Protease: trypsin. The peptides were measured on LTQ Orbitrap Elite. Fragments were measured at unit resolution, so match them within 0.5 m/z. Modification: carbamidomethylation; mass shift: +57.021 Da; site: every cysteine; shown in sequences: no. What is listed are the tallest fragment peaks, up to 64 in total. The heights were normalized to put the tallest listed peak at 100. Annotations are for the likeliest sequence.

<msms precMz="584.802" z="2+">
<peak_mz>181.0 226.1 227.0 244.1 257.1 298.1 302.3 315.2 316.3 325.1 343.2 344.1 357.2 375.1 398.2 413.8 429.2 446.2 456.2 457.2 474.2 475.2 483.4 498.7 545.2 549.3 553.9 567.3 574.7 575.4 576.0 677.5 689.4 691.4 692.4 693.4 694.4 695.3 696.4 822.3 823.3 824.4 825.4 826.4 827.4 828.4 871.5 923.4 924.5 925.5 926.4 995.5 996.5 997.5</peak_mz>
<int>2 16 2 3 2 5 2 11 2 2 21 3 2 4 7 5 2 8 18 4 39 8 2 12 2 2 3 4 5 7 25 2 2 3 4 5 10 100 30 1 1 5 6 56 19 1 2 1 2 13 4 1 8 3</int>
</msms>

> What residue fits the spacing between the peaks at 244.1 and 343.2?
The gap comes to 99.1. The residue that fits is valine (V), residue mass 99.1.

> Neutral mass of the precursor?
The neutral mass is 1167.589 Da, from (m/z − 1.00728) × 2.

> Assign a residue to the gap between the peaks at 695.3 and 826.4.
The residue mass of methionine (M) is 131.0, which matches the gap of 131.1.

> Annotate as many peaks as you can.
{"298.1": "y2 +FK(+4.03)", "695.3": "y6", "826.4": "y7 +M", "413.8": "y7(2+)", "925.5": "y8 +V", "996.5": "y9 +A", "498.7": "y9(2+)", "549.3": "y10(2+) +T", "244.1": "b3 +ATA", "343.2": "b4 +V", "474.2": "b5 +M", "871.5": "b9", "226.1": "b3-H2O", "456.2": "b5-H2O", "315.2": "a4", "446.2": "a5", "576.0": "parent-H2O(2+)", "475.2": "b5 13C", "696.4": "y6 13C", "827.4": "y7 13C", "926.4": "y8 13C", "997.5": "y9 13C"}

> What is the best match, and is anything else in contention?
{"ATAVMPDGQFK(+4.03)": "firm"}

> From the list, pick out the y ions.
y2, y6, y7, y8, y9 and y10.

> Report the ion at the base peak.
m/z: 695.3 | Ion: y6 | Description: the last 6 residues (PDGQFK), charge 1+

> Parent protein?
Peroxiredoxin-1 (PRDX1, Q06830), residues 17 to 27.

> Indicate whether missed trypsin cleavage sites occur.
No missed sites.